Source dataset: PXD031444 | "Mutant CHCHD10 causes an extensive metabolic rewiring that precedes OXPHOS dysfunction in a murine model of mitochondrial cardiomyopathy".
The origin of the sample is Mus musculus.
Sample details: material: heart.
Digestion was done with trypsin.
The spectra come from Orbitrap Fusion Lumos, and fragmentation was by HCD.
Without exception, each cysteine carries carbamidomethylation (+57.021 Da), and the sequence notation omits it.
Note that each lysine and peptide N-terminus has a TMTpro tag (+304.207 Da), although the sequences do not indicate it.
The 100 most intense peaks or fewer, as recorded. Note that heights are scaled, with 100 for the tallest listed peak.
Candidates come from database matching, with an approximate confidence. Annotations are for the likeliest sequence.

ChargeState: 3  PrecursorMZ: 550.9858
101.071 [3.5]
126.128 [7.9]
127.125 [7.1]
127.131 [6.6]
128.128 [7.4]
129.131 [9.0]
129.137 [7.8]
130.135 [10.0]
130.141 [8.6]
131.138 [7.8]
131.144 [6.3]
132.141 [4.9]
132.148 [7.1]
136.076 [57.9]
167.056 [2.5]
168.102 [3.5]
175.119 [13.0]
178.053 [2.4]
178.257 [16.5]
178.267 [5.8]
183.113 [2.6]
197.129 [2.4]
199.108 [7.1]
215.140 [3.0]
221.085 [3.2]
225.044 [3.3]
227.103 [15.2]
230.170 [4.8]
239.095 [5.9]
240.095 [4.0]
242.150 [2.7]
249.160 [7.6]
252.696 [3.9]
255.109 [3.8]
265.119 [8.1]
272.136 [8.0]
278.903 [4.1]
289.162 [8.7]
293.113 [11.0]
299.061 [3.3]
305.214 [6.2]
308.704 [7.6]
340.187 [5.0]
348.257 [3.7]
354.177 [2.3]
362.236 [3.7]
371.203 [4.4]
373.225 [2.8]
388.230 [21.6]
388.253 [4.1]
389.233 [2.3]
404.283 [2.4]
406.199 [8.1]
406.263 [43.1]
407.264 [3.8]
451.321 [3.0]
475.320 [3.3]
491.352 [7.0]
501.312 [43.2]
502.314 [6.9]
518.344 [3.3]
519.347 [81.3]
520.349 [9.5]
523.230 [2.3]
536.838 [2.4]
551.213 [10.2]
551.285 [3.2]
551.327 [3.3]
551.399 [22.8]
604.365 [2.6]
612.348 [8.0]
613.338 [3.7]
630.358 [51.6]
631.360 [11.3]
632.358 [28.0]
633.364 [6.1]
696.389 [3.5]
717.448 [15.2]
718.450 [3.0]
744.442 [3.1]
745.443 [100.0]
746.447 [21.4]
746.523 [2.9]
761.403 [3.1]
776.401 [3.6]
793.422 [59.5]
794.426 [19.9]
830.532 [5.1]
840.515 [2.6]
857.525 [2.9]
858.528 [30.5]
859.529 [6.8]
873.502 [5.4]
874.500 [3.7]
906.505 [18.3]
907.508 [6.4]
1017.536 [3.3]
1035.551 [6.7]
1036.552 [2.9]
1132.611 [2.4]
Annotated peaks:
| m/z | ion |
|---|---|
| 175.12 | y1 |
| 289.16 | y2 |
| 388.23 | y3 |
| 501.31 | y4 |
| 630.36 | y5 |
| 793.42 | y6 |
| 906.51 | y7 |
| 1035.55 | y8 |
| 1132.61 | y9 |
| 406.26 | b1 |
| 519.35 | b2 |
| 745.44 | b4 |
| 858.53 | b5 |
| 272.14 | y2-NH3 |
| 371.20 | y3-NH3 |
| 612.35 | y5-H2O |
| 776.40 | y6-NH3 |
| 1017.54 | y8-H2O |
| 840.52 | b5-H2O |
| 491.35 | a2 |
| 717.45 | a4 |
| 830.53 | a5 |
| 199.11 | internal PE-CO |
| 227.10 | internal PE |
| 265.12 | internal YE-CO |
| 293.11 | internal YE |
| 340.19 | internal LPE |
| 406.20 | internal ELY |
| 136.08 | immonium Y |
| 305.21 | whole tag |
| 126.13 | reporter ion |
| 127.13 | reporter ion |
| 127.13 | reporter ion |
| 128.13 | reporter ion |
| 129.13 | reporter ion |
| 129.14 | reporter ion |
| 130.14 | reporter ion |
| 130.14 | reporter ion |
| 131.14 | reporter ion |
| 131.14 | reporter ion |
| 132.14 | reporter ion |
| 132.15 | reporter ion |
| 389.23 | y3+i |
| 407.26 | b1+i |
| 502.31 | y4+i |
| 520.35 | b2+i |
| 631.36 | y5+i |
| 718.45 | a4+i |
| 746.45 | b4+i |
| 794.43 | y6+i |
| 859.53 | b5+i |
| 907.51 | y7+i |
| 1036.55 | y8+i |
Candidate: TLPELYELVNR (confident)
Elemental formula: C69[13C]7H124N16[15N]2O22
Calculated monoisotopic mass: 1649.9313 Da
Precursor error: +2.6 ppm
Share of listed intensity explained: 78%
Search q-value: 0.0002
Protein match: Plasma alpha-L-fucosidase (Fuca2, Q99KR8)
Location: 203-213
Measured neutral mass: 1649.936 Da
Order taken from the database: none